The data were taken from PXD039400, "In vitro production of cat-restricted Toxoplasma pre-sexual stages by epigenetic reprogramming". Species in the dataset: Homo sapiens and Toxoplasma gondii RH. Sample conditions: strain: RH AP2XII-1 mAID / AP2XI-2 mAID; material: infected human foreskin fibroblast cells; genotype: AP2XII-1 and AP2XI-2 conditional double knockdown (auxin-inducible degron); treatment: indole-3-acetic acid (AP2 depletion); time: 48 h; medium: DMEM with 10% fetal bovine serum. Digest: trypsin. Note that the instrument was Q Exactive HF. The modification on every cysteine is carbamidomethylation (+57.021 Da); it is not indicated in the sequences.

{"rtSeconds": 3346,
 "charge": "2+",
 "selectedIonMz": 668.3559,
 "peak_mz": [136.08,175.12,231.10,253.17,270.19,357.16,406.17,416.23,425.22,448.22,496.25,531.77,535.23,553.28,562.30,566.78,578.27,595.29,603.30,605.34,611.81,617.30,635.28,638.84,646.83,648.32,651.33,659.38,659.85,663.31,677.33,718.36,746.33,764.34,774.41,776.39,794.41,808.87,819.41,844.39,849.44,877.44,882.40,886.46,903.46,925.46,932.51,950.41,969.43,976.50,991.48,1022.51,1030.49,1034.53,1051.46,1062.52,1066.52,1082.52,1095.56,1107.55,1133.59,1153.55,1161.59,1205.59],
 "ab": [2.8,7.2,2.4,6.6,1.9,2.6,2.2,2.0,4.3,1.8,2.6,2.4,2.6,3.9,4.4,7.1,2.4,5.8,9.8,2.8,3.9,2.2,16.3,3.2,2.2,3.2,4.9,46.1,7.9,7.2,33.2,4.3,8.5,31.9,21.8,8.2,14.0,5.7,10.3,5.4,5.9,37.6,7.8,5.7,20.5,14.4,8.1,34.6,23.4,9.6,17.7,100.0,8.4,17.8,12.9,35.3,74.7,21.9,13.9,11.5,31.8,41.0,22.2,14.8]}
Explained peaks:
* 136.08 = immonium Y
* 175.12 = y(1)
* 253.17 = b(2)-NH3
* 270.19 = b(2)
* 416.23 = b(3)-NH3
* 496.25 = b(8)++
* 531.77 = b(9)++
* 562.30 = b(4)
* 603.30 = y(10)-NH3++
* 611.81 = y(10)++
* 659.38 = y(6)
* 659.85 = parent-NH3++
* 677.33 = b(5)
* 774.41 = y(7)
* 849.44 = a(7)
* 877.44 = b(7)
* 903.46 = y(8)
* 991.48 = b(8)
* 1034.53 = a(9)
* 1062.52 = b(9)
* 1066.52 = y(9)
* 1133.59 = a(10)
* 1161.59 = b(10)
* 1205.59 = y(10)-NH3
Assignment: LRYEDSINAVR
Est. probability: 0.99
Close rivals: none
PTMs: none
Monoisotopic mass: 1334.6943 Da
Measured neutral mass: 1334.697 Da
Order taken from the database: S6-I7